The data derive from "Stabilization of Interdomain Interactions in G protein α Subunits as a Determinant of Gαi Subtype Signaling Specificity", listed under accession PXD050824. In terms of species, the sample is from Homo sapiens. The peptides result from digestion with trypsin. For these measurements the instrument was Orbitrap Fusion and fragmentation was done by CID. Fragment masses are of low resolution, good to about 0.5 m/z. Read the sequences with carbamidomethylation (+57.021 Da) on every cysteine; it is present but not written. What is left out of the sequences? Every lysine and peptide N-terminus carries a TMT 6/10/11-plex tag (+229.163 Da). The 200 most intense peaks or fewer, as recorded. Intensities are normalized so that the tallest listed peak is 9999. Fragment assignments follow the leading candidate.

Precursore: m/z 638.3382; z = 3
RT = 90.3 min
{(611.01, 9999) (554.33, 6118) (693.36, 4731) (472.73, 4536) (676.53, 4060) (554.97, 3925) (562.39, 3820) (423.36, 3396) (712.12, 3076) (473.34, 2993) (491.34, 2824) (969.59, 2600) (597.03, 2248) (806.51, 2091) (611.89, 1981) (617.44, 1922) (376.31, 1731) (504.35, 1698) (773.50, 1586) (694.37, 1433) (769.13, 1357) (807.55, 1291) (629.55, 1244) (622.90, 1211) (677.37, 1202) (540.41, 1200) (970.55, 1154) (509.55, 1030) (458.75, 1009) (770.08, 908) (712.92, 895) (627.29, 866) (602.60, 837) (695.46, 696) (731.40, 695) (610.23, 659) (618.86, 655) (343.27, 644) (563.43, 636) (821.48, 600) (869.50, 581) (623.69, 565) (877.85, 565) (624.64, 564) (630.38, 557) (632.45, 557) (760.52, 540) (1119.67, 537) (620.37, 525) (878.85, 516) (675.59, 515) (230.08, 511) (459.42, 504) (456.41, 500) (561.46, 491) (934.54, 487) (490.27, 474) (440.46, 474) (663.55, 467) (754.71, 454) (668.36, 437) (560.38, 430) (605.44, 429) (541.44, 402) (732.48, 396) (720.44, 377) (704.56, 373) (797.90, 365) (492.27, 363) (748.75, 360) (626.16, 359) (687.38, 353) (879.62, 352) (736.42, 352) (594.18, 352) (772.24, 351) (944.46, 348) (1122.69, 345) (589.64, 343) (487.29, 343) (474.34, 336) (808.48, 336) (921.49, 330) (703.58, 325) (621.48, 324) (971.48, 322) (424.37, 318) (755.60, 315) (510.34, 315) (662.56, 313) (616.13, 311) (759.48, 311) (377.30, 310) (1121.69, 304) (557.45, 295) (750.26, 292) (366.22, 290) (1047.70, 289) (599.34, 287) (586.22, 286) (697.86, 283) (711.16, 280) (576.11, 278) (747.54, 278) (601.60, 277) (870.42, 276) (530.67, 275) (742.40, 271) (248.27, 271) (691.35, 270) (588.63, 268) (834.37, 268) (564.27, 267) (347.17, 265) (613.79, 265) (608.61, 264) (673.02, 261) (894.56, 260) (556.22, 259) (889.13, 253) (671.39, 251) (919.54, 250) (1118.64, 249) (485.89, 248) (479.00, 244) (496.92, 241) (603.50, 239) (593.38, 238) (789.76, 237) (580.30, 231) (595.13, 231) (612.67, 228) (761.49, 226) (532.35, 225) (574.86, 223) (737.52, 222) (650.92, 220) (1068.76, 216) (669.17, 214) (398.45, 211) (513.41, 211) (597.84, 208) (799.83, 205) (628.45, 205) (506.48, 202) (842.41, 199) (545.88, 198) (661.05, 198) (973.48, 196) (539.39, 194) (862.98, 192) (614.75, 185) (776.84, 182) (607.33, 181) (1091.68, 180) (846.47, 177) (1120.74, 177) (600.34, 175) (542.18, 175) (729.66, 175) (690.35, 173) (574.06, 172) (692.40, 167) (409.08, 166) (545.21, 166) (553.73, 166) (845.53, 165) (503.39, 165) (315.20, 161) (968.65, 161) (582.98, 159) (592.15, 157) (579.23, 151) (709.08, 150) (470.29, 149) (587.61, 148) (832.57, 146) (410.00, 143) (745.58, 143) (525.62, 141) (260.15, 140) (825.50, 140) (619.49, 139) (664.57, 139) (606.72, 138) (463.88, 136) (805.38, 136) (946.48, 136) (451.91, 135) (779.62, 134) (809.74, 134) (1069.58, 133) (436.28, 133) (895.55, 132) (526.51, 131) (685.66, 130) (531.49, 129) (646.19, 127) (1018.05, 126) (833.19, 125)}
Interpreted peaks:
* 376.31 = y1
* 377.30 = y1 13C
* 423.36 = b5(2+)
* 472.73 = b6(2+)
* 491.34 = y2
* 492.27 = y2 13C
* 554.33 = b7(2+)
* 562.39 = y3
* 563.43 = y3 13C
* 611.01 = b8(2+)
* 676.53 = b9(2+)
* 693.36 = y4
* 694.37 = y4 13C
* 712.12 = b10(2+)
* 731.40 = b4
* 732.48 = b4 13C
* 806.51 = y5
* 807.55 = y5 13C
* 944.46 = b6
* 969.59 = y6
* 970.55 = y6 13C
Assignment: YNSHNVYIMADK (firm, 99%)
Modifications: only the fixed ones
Formula: C80[13C]8H135N19[15N]2O24S
Error: +0.5 ppm
Explained intensity: 43%
Bond coverage: 8 of 11
Protein match: Green fluorescent protein (GFP, P42212)
Termini: one end was not made by the enzyme
Order taken from the database: Y1-H4